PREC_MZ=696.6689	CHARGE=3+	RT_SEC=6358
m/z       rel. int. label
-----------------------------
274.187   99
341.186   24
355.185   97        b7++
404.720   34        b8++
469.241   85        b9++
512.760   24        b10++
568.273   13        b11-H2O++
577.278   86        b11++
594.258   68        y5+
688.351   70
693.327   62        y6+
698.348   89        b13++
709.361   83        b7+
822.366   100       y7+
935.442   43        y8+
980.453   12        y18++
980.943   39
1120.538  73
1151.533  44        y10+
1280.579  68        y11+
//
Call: KGGEISHVESEIEVSC(cam)EAK, probability 99%
Chemical formula: C86H142N24O34S
Monoisotopic mass: 2086.9841 Da
Error: +0.4 ppm
Explained intensity: 75%
Bonds covered: 9 of 18
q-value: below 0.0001
From protein: Large ribosomal subunit protein bL25 (rplY, Q88PX7)
Location: 119-137
Organism: Pseudomonas putida
Precursor neutral mass: 2086.985 Da
Residues the ladder does not order: G2-H7, S15-K19

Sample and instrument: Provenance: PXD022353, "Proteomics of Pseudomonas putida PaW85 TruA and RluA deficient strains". The sample analysed here came from Pseudomonas putida KT2440. Protein cleavage by trypsin. These spectra were measured on LTQ Orbitrap XL.